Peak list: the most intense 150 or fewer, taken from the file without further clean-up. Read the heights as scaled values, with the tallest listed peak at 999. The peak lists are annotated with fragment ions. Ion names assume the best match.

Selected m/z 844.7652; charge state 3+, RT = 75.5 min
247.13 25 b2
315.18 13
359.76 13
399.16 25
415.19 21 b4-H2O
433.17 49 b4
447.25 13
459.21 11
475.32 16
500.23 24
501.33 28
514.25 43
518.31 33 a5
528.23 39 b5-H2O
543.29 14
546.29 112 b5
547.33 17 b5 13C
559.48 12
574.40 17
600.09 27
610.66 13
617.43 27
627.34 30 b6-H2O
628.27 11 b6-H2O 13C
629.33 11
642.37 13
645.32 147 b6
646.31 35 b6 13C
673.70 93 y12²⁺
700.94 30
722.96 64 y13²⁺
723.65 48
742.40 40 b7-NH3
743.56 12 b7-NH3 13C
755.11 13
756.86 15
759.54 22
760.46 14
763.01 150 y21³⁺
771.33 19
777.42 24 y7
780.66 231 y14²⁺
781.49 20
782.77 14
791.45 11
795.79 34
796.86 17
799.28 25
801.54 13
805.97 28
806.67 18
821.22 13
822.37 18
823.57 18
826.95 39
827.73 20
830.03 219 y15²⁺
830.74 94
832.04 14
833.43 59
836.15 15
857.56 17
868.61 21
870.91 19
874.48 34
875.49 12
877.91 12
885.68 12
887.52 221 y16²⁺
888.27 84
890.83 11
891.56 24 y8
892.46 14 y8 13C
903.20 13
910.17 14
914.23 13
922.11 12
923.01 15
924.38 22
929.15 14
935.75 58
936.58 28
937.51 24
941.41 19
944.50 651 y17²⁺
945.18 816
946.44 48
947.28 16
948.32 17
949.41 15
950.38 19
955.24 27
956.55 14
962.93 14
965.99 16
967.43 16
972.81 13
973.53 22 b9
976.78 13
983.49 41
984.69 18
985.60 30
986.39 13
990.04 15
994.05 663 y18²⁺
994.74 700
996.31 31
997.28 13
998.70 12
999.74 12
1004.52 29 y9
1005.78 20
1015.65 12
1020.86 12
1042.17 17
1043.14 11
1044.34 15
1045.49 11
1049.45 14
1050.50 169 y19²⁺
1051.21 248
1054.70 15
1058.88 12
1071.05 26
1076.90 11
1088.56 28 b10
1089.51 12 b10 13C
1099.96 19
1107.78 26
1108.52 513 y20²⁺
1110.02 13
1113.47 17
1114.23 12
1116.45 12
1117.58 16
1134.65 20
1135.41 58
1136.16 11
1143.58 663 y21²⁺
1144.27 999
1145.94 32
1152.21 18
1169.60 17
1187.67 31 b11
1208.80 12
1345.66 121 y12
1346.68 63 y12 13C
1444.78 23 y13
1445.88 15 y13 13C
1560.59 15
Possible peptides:
* FVADLVNDVDVPMIINATAHYSK (99%)
Modifications: none; Theoretical neutral mass: 2531.2730 Da; Explained intensity: 48%; Precursor neutral mass: 2531.274 Da; Residues whose order the peaks leave open: F1-V2, P12-I14, A17-K23

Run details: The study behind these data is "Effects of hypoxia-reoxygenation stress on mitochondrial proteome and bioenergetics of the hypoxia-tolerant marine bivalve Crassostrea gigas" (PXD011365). Origin (species): Magallana gigas. Sample details: material: gill mitochondria. Protein cleavage by trypsin. The fragments were produced by CID. Fragments were measured at unit resolution, so match them within 0.5 m/z.